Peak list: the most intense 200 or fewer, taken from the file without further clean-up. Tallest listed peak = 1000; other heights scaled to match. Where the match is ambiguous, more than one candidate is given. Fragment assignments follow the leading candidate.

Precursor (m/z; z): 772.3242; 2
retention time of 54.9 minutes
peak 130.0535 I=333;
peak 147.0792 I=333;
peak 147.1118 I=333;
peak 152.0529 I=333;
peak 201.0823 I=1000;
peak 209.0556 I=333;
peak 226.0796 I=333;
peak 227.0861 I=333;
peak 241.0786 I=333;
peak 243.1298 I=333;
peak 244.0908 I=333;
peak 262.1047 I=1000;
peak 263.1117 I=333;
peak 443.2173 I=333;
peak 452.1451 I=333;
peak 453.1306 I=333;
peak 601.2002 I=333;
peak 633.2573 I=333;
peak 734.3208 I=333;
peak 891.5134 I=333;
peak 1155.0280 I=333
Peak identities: y1 = 147.0792; y2 = 262.1047; y5 = 633.2573; b4 = 443.2173; y2-H2O = 244.0908
Leading candidate: EALESSYMNQEDQ - high, 90%
Chemical formula: C62H94N16O28S; Mass error: +12.6 ppm; Explained intensity: 28%; Bonds covered: 4 of 12; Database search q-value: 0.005; Protein: Intraflagellar transport protein 22 (FAP9, A8HME3)

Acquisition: Sample organism: Chlamydomonas reinhardtii. Enzyme: trypsin. Measurements were performed with TripleTOF 5600 as the instrument.